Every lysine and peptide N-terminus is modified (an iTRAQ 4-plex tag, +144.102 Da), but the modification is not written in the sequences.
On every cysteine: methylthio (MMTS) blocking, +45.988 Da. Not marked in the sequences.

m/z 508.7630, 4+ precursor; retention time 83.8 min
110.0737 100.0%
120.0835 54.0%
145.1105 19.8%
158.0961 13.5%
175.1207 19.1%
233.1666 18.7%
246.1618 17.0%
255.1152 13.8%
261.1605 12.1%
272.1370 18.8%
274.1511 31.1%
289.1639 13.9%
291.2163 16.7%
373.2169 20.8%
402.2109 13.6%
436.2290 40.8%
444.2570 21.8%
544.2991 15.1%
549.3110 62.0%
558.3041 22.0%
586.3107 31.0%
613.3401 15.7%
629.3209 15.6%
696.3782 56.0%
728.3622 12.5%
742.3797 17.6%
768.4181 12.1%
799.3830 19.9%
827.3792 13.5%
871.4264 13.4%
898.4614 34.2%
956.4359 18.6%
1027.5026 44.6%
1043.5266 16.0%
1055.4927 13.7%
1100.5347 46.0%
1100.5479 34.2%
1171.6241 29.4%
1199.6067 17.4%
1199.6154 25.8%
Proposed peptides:
1) EVANAREEGVHFLFNR (confidence 99%)
Theoretical neutral mass: 2031.0408 Da | Bonds covered: 12 of 15 | From protein: Glutamate synthase [NADPH] small chain (DN052_04000, A0A2W1KIE9) | Protein positions: 328-343 | Species: Acidithiobacillus ferrooxidans
Matched peaks: 110.0737 immonium H | 120.0835 immonium F | 145.1105 tag ion | 175.1207 y1 | 233.1666 internal FL-CO | 246.1618 a1 | 261.1605 internal FL | 272.1370 y2-NH3 | 274.1511 b1 | 289.1639 y2 | 373.2169 b2 | 436.2290 y3 | 444.2570 b3 | 549.3110 y4 | 558.3041 b4 | 696.3782 y5 | 742.3797 b12++ | 768.4181 b6-NH3 | 871.4264 y15-NH3++ | 1043.5266 b8 | 1100.5479 b9 | 1171.6241 a10 | 1199.6154 b10

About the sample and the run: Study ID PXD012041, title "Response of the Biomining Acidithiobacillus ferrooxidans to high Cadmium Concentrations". The sample is from Acidithiobacillus ferrooxidans ATCC 53993. The study asks how the biomining acidophile Acidithiobacillus ferrooxidans ATCC 53993 copes with high cadmium concentrations. Cells grown without cadmium, cells adapted to 100 mM CdSO4 and cells given a 60 min shock in 75 mM CdSO4 were compared by iTRAQ 4-plex quantitative proteomics. The three labelled samples were pooled into one mix, which was injected three times as technical replicates. Proteins were digested with trypsin. Acquisition was done on TripleTOF 5600.